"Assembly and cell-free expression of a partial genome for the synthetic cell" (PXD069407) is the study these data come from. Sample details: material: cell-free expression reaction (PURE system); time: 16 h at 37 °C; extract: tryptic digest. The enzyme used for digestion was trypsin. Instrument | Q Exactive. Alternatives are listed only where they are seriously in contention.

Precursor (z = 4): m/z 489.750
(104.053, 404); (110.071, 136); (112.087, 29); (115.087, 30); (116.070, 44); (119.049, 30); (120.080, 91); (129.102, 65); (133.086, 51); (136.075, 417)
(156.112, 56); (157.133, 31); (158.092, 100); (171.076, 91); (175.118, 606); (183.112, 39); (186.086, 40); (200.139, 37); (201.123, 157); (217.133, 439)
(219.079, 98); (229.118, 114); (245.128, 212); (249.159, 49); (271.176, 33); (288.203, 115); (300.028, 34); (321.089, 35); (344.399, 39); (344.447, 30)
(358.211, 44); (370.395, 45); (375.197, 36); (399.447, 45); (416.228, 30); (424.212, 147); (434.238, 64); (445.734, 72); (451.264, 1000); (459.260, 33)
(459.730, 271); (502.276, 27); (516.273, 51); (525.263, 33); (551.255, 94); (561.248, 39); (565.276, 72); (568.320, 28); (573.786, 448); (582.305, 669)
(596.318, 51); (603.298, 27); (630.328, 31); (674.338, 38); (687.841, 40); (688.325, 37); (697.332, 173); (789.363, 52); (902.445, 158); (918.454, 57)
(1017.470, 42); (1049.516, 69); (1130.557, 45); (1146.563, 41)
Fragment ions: [(175.118, "y1 +R"), (288.203, "y2 +L"), (451.264, "y3 +Y"), (582.305, "y4 +M"), (697.332, "y5 +D"), (245.128, "b2 +PF"), (358.211, "b3 +I"), (459.260, "b4 +T"), (596.318, "b5 +H"), (424.212, "b7(2+) +HN"), (918.454, "b8 +A"), (459.730, "b8(2+)"), (516.273, "b9(2+) +L"), (1146.563, "b10 +D"), (573.786, "b10(2+)"), (630.328, "b11(2+) +L"), (687.841, "b12(2+) +D"), (158.092, "y1-17"), (271.176, "y2-17"), (434.238, "y3-17"), (565.276, "y4-17"), (603.298, "y10-18(2+)"), (217.133, "a2"), (568.320, "a5"), (186.086, "int NA"), (201.123, "int LD-28"), (229.118, "int LD"), (104.053, "M immonium"), (110.071, "H immonium"), (112.087, "R-17 immonium"), (120.080, "F immonium"), (136.075, "Y immonium")]
Peptide: PFITHHNALDLDMYLR (99%)
Chemical formula: C89H134N24O24S; Calculated mass: 1954.9724 Da; Matched intensity: 79%; Bonds covered: 13 of 15; Order not fixed by the main ion series: P1-F2, H6-N7